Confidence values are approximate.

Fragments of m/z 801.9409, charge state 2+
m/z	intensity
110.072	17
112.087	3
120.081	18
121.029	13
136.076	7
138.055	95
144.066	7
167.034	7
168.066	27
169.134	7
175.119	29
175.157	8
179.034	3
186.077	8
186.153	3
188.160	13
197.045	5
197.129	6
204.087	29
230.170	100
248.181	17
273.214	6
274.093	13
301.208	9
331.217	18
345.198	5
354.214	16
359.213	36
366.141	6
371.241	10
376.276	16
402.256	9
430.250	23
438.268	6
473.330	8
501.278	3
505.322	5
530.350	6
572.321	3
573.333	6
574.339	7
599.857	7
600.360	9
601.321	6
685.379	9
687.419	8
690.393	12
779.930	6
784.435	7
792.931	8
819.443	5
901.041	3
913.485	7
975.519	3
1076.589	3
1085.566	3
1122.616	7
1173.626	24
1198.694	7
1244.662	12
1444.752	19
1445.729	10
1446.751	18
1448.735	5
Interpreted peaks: 175.119 [y(1)]; 371.241 [y(3)]; 690.393 [y(6)]; 819.443 [y(7)]; 975.519 [y(9)]; 1173.626 [y(11)]; 1244.662 [y(12)]; 359.213 [b(1)]; 430.250 [b(2)]; 685.379 [b(5)]; 784.435 [b(6)]; 913.485 [b(7)]; 1085.566 [b(9)]; 354.214 [y(3)-17]; 501.278 [y(4)-17]; 331.217 [a(1)]; 402.256 [a(2)]; 792.931 [p-18^2+]; 112.087 [imm(R-17)]; 120.081 [imm(F)]; 230.170 [whole tag]
Plausible peptides: {"(tmt)-EAPTGVEATFPVR": 0.99}
Elemental formula: C69[13C]4H116N17[15N]O22
Matched intensity: 42%
Bonds covered: 9 of 12
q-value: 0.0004
Organism: Felis catus
Measured neutral mass: 1601.867 Da
Cleavage: one end was not made by the enzyme
Order not shown by the fragments: P3-T4, A8-T9, P11-V12

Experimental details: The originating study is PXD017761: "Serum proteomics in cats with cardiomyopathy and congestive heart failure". The sample was sourced from Felis catus. Sample conditions: material: serum. enzyme=trypsin. Instrument = Q Exactive.